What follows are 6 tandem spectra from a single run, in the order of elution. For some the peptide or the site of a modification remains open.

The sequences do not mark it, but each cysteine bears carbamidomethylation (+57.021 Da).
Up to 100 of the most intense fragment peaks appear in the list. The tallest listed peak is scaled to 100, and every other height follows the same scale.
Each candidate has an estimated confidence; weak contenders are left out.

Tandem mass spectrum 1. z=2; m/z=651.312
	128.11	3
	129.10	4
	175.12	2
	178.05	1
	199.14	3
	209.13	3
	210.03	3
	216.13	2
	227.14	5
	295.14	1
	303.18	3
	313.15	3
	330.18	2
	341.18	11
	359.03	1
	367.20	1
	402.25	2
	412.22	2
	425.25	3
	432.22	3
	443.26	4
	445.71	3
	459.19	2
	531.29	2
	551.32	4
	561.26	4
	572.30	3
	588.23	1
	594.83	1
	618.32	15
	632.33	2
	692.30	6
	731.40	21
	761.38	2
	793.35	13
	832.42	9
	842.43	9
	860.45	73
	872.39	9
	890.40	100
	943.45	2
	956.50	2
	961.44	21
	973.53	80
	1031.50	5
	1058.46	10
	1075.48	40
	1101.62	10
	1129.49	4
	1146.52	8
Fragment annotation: 175.12 (y1 +R); 303.18 (y2 +Q); 432.22 (y3 +E); 561.26 (y4 +E); 692.30 (y5 +M); 793.35 (y6 +T); 890.40 (y7 +P); 445.71 (y7 2+); 961.44 (y8 +A); 1075.48 (y9 +N); 1146.52 (y10 +A); 227.14 (b2 +(ac)-LA); 341.18 (b3 +N); 412.22 (b4 +A); 872.39 (y7-H2O); 1058.46 (y9-NH3); 1129.49 (y10-NH3); 209.13 (b2-H2O); 128.11 (a1); 199.14 (a2)
Call: (ac)-LANAPTMEEQR (0.75)
Precursor neutral mass: 1300.609 Da

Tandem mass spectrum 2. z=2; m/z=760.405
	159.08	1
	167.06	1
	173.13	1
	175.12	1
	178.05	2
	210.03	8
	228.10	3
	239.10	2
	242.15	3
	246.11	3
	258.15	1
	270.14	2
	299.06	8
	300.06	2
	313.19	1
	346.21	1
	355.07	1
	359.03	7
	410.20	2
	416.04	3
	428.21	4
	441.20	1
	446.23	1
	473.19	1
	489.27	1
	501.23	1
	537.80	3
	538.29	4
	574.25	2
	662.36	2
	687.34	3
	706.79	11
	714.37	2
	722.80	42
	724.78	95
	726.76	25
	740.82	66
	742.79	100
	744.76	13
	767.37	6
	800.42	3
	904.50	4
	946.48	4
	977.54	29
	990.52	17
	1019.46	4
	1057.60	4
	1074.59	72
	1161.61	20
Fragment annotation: 977.54 (y8); 489.27 (y8 2+); 1074.59 (y9 +P); 537.80 (y9 2+); 1161.61 (y10 +S); 159.08 (b2 +SA); 246.11 (b3 +S); 446.23 (b5 +LS); 1019.46 (b10); 258.15 (y2-NH3); 228.10 (b3-H2O); 428.21 (b5-H2O); 687.34 (internal PP(ox)YAEL)
Call: SASLSPP(ox)YAELIQK (0.35)
Precursor neutral mass: 1518.795 Da

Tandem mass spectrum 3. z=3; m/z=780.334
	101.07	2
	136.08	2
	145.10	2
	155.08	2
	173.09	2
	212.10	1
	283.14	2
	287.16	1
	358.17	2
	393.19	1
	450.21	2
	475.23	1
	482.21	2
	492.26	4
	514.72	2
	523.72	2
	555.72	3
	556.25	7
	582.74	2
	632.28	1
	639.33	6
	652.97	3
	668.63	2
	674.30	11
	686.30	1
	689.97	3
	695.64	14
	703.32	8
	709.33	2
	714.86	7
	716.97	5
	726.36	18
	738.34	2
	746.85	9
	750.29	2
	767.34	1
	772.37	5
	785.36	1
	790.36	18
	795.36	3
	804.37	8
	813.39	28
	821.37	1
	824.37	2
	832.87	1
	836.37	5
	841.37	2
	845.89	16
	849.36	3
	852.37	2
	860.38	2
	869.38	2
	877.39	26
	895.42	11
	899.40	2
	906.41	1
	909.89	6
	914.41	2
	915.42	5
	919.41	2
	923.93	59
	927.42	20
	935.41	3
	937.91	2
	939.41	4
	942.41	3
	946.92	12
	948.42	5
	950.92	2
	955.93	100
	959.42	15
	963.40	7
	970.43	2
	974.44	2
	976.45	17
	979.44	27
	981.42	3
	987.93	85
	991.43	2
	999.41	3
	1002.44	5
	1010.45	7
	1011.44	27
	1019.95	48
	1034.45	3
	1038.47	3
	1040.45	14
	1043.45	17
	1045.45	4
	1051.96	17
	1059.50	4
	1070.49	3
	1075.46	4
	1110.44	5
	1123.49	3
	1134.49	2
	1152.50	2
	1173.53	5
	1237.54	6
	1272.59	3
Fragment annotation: 393.19 (y3 +M(ox)AR); 556.25 (y4 +Y); 703.32 (y5 +F); 790.36 (y6 +S); 877.39 (y7 +S); 1040.45 (y8 +Y); 909.89 (y14 2+); 1134.49 (y18 2+); 173.09 (b2 +AT); 358.17 (b4 +QG); 492.26 (y4-CH4SO); 686.30 (y5-NH3); 726.36 (y6-CH4SO); 813.39 (y7-CH4SO); 976.45 (y8-CH4SO); 155.08 (b2-H2O); 283.14 (b3-H2O); 145.10 (a2); 101.07 (immonium Q); 136.08 (immonium Y)
Call: ATQGYMDRVNM(diox)YSSFYM(ox)AR (0.25); alternatively ATQGYM(diox)DRVNMYSSFYM(ox)AR (0.10)
The site of the modification is ambiguous.
Precursor neutral mass: 2337.980 Da

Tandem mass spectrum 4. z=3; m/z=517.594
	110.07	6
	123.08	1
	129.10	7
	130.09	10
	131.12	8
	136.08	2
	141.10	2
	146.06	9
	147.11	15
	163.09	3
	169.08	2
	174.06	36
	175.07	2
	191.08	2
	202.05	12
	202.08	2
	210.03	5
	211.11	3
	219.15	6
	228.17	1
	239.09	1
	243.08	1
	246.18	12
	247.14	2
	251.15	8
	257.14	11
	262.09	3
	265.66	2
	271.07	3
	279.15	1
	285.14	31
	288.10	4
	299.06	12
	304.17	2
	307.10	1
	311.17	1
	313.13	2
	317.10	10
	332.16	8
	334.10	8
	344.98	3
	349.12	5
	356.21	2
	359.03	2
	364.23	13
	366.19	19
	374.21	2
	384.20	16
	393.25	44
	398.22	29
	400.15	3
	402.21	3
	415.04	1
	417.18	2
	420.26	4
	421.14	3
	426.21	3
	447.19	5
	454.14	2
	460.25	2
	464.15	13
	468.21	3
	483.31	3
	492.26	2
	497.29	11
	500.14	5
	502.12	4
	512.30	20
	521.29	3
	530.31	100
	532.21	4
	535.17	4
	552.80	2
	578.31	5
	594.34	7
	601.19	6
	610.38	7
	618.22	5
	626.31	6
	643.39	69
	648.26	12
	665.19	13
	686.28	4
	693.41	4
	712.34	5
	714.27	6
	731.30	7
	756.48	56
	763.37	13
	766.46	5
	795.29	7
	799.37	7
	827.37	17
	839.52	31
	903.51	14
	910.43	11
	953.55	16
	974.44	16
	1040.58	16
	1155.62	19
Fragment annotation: 147.11 (y1 +K); 246.18 (y2 +V); 393.25 (y3 +F); 530.31 (y4 +H); 265.66 (y4 2+); 643.39 (y5 +I); 756.48 (y6 +L); 903.51 (y7 +M(ox)); 552.80 (y9 2+ +SN); 332.16 (b2 +LW(diox)); 447.19 (b3 +D); 648.26 (b5 +SN); 795.29 (b6 +M(ox)); 129.10 (y1-H2O); 130.09 (y1-NH3); 228.17 (y2-H2O); 512.30 (y4-H2O); 257.14 (y4-NH3 2+); 839.52 (y7-CH4SO); 953.55 (y8-CH4SO); 1040.58 (y9-CH4SO); 1155.62 (y10-CH4SO); 731.30 (b6-CH4SO); 304.17 (a2); 349.12 (internal SNM(ox)); 364.23 (internal LIH); 374.21 (internal M(ox)LI); 384.20 (internal HFV); 398.22 (internal IHF); 421.14 (internal W(diox)DS); 464.15 (internal DSNM(ox)); 497.29 (internal IHFV); 110.07 (immonium H)
Call: LW(diox)DSNM(ox)LIHFVK (0.85)
Monoisotopic mass: 1549.7599 Da; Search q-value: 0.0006; Precursor neutral mass: 1549.760 Da

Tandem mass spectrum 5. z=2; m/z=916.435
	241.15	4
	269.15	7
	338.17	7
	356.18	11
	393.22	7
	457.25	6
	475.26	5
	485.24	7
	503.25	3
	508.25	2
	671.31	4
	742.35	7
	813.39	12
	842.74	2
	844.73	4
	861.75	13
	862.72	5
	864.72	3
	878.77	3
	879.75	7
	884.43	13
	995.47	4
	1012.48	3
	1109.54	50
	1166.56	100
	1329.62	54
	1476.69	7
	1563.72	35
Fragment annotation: 393.22 (y3 +AFR); 508.25 (y4 +D); 671.31 (y5 +Y); 742.35 (y6 +A); 813.39 (y7 +A); 884.43 (y8 +A); 1012.48 (y9 +Q); 1109.54 (y10 +P); 1166.56 (y11 +G); 1329.62 (y12 +Y); 1476.69 (y13 +F); 1563.72 (y14 +S); 269.15 (b2 +(+26)-LE); 356.18 (b3 +S); 503.25 (b4 +F); 995.47 (y9-NH3); 338.17 (b3-H2O); 485.24 (b4-H2O); 241.15 (a2); 475.26 (a4)
Call: (+26)-LESFYGPQAAAYDAFR (0.85)
Monoisotopic mass: 1830.8577 Da; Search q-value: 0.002; Precursor neutral mass: 1830.855 Da

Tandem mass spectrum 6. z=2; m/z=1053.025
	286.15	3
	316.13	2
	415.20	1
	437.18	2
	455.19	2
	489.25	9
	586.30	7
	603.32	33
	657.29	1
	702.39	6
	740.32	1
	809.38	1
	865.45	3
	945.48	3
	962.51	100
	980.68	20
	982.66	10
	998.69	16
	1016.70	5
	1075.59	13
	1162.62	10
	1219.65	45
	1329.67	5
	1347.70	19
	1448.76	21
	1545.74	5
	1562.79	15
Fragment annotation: 603.32 (y4); 702.39 (y5 +V); 865.45 (y6 +Y); 962.51 (y7 +P); 1075.59 (y8 +I); 1162.62 (y9 +S); 1219.65 (y10 +G); 1347.70 (y11 +Q); 1448.76 (y12 +T); 1562.79 (y13 +N); 286.15 (b2 +VW); 415.20 (b3 +E); 489.25 (y3-NH3); 586.30 (y4-NH3); 945.48 (y7-NH3); 316.13 (internal WE)
Call: VWEQNTQGSIPYVPW(diox)LR (0.85)
Monoisotopic mass: 2104.0378 Da; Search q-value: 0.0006; Precursor neutral mass: 2104.035 Da

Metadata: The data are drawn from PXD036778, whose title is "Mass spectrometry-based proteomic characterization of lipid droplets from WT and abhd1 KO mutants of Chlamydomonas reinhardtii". The sample originates from Chlamydomonas reinhardtii. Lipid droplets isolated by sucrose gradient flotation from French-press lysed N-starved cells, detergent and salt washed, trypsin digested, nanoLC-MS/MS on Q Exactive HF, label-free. Experimental condition: material: isolated lipid droplets; treatment: nitrogen starvation; genotype: abhd1-1 knockout. The protein sample was treated with trypsin for digestion. The instrument used was Q Exactive HF.